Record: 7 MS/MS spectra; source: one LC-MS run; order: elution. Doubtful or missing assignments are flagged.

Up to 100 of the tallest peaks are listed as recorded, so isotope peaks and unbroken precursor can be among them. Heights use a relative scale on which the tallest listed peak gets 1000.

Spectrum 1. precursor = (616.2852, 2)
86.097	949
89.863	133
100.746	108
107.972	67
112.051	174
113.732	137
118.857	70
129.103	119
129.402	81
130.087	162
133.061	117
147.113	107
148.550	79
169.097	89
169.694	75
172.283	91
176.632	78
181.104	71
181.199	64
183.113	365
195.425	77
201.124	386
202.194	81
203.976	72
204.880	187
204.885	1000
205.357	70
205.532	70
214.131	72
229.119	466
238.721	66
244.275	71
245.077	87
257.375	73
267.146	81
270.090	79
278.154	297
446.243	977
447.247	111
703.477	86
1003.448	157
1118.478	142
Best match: LDEGNEQPAMK
Match confidence: very likely
Modified residues: none | Chemical formula: C50H82N14O20S | Share of listed intensity explained: 52%
Explained peaks:
- 86.097: imm L/I
- 129.103: y1-H2O
- 130.087: y1-NH3
- 147.113: y1
- 169.097: PA internal
- 201.124: a2
- 229.119: b2
- 245.077: DE internal
- 278.154: y2
- 446.243: y4
- 447.247: y4 M+1
- 1003.448: y9
- 1118.478: y10

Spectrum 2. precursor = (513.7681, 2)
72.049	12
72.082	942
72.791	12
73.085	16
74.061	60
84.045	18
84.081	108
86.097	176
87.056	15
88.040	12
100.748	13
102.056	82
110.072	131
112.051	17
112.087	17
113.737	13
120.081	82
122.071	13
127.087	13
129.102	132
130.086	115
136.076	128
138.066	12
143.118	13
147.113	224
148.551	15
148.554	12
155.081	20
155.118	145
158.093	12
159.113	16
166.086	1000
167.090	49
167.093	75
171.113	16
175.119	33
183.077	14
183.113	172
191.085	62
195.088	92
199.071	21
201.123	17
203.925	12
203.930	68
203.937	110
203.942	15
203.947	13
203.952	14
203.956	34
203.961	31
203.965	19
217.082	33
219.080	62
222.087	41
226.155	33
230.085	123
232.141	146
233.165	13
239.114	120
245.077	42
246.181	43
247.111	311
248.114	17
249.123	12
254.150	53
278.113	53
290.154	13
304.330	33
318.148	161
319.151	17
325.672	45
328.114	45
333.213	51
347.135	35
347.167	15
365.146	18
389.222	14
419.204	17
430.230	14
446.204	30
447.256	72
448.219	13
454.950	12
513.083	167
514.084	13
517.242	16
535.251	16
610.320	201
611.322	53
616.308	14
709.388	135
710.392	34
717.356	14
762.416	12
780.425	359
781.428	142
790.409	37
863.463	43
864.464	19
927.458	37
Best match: unknown

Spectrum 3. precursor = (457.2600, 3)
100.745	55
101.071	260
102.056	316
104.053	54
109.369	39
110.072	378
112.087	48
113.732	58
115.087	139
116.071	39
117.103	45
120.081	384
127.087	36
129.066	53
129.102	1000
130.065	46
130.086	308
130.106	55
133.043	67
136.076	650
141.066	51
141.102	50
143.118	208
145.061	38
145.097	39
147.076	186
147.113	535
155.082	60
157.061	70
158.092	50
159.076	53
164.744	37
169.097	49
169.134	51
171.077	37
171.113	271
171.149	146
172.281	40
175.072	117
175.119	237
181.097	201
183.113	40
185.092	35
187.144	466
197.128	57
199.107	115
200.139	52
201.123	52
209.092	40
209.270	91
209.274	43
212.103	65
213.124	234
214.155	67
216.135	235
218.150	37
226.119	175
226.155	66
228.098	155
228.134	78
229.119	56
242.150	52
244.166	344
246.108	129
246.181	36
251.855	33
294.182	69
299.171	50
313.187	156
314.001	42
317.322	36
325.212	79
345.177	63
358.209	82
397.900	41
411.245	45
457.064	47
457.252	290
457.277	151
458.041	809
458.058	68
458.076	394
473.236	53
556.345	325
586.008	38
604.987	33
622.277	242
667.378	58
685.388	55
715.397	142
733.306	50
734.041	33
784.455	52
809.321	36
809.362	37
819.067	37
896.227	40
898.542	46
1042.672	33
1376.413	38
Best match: SSAVQIVEPSKPK
Match confidence: near certain
Modified residues: none | Chemical formula: C60H104N16O20 | Share of listed intensity explained: 33%
Explained peaks:
- 101.071: imm Q
- 102.056: imm E
- 129.102: y1-H2O
- 130.086: y1-NH3
- 130.106: y1-H2O M+1
- 147.076: a2
- 147.113: y1
- 157.061: b2-H2O
- 175.072: b2
- 226.155: y2-H2O
- 228.098: b3-H2O
- 244.166: y2
- 246.108: b3
- 299.171: AVQ internal
- 313.187: PSK internal
- 345.177: b4
- 473.236: b5
- 556.345: y5
- 667.378: b7-H2O
- 685.388: b7
- 784.455: y7

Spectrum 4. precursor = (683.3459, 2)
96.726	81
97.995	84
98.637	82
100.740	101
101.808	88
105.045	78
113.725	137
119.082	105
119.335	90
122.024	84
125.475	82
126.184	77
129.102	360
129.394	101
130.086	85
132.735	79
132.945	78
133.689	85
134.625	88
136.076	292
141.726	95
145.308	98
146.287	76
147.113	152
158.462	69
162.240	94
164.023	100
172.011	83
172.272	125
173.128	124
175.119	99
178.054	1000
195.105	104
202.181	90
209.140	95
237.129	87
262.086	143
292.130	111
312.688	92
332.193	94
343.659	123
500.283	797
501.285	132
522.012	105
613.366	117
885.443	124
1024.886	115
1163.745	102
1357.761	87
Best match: no confident match

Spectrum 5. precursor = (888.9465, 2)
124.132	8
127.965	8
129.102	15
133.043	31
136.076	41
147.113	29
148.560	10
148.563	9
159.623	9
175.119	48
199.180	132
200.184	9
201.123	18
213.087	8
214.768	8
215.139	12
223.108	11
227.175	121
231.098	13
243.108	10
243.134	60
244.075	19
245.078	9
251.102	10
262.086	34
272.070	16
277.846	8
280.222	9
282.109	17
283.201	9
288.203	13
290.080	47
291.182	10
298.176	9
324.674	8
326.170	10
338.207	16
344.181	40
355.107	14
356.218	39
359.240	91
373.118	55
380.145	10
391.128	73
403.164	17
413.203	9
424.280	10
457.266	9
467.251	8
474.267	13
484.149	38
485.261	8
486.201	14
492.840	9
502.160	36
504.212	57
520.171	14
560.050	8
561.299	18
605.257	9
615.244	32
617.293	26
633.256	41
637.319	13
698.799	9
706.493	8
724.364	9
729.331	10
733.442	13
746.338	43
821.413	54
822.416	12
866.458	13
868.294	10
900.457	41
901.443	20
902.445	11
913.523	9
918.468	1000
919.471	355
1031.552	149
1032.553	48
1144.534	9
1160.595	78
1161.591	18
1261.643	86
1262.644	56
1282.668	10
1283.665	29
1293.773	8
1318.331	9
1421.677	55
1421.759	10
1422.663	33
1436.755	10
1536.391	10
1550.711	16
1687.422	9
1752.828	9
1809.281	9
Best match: unknown

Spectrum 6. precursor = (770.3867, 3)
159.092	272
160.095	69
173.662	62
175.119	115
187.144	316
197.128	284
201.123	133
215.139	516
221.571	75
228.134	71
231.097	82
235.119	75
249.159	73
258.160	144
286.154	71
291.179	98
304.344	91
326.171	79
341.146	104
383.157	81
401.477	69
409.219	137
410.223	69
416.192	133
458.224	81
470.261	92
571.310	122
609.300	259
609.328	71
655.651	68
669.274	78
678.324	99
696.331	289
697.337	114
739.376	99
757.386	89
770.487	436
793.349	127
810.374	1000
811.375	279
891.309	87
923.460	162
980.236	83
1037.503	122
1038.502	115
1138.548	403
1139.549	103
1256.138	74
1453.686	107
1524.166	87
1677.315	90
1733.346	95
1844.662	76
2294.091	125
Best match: not identified

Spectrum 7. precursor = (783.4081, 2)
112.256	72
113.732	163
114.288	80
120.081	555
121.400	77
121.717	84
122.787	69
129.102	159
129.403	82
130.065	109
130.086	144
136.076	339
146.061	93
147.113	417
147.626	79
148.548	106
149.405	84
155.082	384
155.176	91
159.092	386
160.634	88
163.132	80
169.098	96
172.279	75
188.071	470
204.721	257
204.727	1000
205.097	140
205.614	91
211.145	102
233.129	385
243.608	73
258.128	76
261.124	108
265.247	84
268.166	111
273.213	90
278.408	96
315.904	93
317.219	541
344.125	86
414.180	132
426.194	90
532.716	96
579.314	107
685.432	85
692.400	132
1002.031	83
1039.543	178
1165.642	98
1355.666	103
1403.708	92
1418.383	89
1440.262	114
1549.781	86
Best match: LPGMQAFEIFDGIK
Match confidence: very likely
Modified residues: none | Chemical formula: C73H112N16O20S | Share of listed intensity explained: 29%
Explained peaks:
- 120.081: imm F
- 129.102: y1-H2O
- 130.086: y1-NH3
- 147.113: y1
- 211.145: b2
- 268.166: b3
- 317.219: y3
- 414.180: PGMQ internal
- 579.314: y5
- 692.400: y6
- 1039.543: y9
- 1355.666: y12

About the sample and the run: The proteins were cleaved with trypsin. Spectra were acquired on Q Exactive.